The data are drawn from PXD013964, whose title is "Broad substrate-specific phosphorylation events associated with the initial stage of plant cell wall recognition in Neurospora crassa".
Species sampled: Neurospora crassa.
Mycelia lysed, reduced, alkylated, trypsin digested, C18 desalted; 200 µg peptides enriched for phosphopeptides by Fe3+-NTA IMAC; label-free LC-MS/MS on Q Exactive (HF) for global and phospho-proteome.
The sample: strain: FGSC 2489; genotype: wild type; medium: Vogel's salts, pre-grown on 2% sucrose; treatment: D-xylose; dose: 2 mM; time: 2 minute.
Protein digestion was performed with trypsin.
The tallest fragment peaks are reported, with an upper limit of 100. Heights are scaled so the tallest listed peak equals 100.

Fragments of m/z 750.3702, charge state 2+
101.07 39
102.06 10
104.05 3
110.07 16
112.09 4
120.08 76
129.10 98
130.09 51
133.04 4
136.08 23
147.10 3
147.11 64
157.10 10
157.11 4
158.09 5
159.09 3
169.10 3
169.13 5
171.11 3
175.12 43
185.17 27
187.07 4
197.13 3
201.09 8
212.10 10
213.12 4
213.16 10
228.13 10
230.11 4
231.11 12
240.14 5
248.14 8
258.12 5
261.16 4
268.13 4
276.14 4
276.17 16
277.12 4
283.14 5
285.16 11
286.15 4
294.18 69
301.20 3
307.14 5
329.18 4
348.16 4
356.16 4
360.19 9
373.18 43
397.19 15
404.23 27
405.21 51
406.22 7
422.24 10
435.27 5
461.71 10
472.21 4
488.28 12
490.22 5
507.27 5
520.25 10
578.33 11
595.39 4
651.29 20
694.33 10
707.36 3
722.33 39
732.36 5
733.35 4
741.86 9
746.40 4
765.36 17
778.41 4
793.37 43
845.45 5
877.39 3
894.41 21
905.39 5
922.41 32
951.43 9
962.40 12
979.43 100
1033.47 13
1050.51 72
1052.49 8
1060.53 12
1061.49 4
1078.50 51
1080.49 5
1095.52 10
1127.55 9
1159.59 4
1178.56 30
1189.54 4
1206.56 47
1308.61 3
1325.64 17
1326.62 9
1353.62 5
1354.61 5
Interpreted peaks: y1 +K 147.11 | y2 +F 294.18 | y3 +Q 422.24 | y5 +GV 578.33 | y6 +E 707.36 | y7 +A 778.41 | y10 +FMA 1127.55 | b3 +RTD 373.18 | b4 +F 520.25 | b5 +M 651.29 | b6 +A 722.33 | b7 +A 793.37 | b7++ 397.19 | b8 +E 922.41 | b8++ 461.71 | b9 +G 979.43 | b9++ 490.22 | b10 +V 1078.50 | b11 +Q 1206.56 | b12 +F 1353.62 | y1-H2O 129.10 | y1-NH3 130.09 | y2-H2O 276.17 | y3-H2O 404.23 | y3-NH3 405.21 | y12-H2O 1325.64 | y12-NH3 1326.62 | b3-NH3 356.16 | b8-NH3 905.39 | b9-NH3 962.40 | b11-NH3 1189.54 | a6 694.33 | a8 894.41 | a10 1050.51 | a11 1178.56 | precursor-NH3++ 741.86 | internal-GV 157.10 | internal-EG 187.07 | internal-AE 201.09 | internal-VQ 228.13 | internal-QF-CO 248.14 | internal-QF 276.14 | internal-GVQ 285.16 | imm(Q) 101.07 | imm(E) 102.06 | imm(M) 104.05 | imm(R-NH3) 112.09 | imm(F) 120.08
Possible sequences:
- RTDFMAAEGVQFK (secure)
Chemical formula: C66H102N18O20S; Matched intensity: 76%; Precursor neutral mass: 1498.726 Da; Residues the ladder does not order: R1-D3